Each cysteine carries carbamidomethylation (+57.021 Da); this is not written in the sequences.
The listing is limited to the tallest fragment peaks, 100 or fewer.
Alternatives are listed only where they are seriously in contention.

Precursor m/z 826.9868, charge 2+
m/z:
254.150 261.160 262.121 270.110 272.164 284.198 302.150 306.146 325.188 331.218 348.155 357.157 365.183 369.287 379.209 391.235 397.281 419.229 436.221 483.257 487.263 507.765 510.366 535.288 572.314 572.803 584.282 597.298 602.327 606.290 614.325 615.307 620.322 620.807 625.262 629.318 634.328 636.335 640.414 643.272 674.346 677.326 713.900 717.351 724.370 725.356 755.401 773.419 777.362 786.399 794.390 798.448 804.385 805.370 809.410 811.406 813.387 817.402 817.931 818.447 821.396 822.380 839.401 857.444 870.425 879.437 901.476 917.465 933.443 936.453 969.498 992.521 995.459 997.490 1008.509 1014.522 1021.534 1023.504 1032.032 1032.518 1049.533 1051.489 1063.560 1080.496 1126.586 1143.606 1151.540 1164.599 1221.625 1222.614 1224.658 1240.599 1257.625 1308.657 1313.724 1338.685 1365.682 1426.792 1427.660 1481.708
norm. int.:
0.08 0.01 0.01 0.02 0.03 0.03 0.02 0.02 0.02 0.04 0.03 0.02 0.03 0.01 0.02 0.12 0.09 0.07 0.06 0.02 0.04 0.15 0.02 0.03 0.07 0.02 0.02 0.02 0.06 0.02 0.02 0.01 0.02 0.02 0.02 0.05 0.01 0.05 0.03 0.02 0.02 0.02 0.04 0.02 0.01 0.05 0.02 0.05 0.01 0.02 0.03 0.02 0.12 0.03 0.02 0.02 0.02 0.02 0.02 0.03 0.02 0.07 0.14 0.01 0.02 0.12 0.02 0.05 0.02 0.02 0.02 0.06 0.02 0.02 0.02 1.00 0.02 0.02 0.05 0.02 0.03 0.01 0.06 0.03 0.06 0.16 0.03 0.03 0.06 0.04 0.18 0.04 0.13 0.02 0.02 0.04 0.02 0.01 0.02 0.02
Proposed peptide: IIIGIPSGITEVERR (fairly high, 90%)
Mods: none
Molecular formula: C73H129N21O22
Precursor error: -1.8 ppm
Matched intensity: 11%
Organism: Myxococcus xanthus
Observed mass: 1651.959 Da
Order not fixed by the main ion series: P6-E13
What each peak is:
331.218: y2
1143.606: y10
572.314: y10++
1313.724: y12
1426.792: y13
713.900: y13++
397.281: b4
510.366: b5
1126.586: y10-NH3
369.287: a4

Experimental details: Organism(s): Myxococcus xanthus DK 1622. Experimental condition: strain: DK1622 background; material: cells. The proteins were cleaved with trypsin. Instrument: Orbitrap Exploris 480, HCD.